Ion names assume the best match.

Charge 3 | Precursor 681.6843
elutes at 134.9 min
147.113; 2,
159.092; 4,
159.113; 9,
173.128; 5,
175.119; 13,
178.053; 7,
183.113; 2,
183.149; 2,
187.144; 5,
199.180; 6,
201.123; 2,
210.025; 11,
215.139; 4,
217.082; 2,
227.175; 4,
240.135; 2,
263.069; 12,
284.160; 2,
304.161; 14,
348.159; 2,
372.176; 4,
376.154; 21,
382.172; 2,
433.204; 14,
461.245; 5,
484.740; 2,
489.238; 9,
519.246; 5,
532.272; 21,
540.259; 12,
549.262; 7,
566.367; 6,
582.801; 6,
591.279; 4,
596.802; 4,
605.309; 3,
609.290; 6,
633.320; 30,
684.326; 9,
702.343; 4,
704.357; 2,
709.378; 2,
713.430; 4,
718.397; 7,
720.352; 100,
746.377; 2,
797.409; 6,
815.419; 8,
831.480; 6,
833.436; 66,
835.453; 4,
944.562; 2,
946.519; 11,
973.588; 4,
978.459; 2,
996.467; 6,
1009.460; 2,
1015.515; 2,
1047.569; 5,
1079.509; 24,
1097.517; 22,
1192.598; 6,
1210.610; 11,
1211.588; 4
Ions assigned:
- y1 +R, 175.119
- y2 +E, 304.161
- y3 +E, 433.204
- y4 +V, 532.272
- y5 +T, 633.320
- y6 +S, 720.352
- y7 +L, 833.436
- y8 +I, 946.519
- y9 +T, 1047.569
- b2 +M[Oxidation]D, 263.069
- b3 +L, 376.154
- b4 +I, 489.238
- b6 +KE, 746.377
- b8 +SY, 996.467
- b9 +T, 1097.517
- b9 2+, 549.262
- b10 +I, 1210.610
- y6-H2O, 702.343
- y7-H2O, 815.419
- b8-H2O, 978.459
- b9-H2O, 1079.509
- b9-H2O 2+, 540.259
- b10-H2O, 1192.598
- b10-H2O 2+, 596.802
- b14-NH3 2+, 797.409
- a3, 348.159
- a4, 461.245
- LS-CO internal, 173.128
- LS-H2O internal, 183.113
- TI-CO internal, 187.144
- LI-CO internal, 199.180
- LS internal, 201.123
- TI internal, 215.139
- ES internal, 217.082
- LI internal, 227.175
What it could be:
1) M[Oxidation]DLIKESYTILSTVEER	near certain, 99%
Molecular formula: C88H147N21O32S
Monoisotopic mass: 2042.0242 Da
Precursor mass error: +3.4 ppm
Intensity explained: 79%
Order taken from the database: M1-D2, K5-E6, S7-Y8

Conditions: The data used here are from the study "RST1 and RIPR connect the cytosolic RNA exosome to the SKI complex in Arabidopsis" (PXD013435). The sample comes from Arabidopsis thaliana. Co-immunoprecipitation proteomics in Arabidopsis flower buds to identify partners of the cytosolic RNA exosome. GFP-tagged RST1, RIPR, RRP41, RRP45B/CER7 and RRP45A were used as baits, compared with control IPs (wild type or free GFP with anti-GFP antibodies, and anti-HA IPs). Recorded for this sample: strain: Col-0; material: flower buds. The sample was digested using trypsin. Tandem mass spectra were obtained on Q Exactive.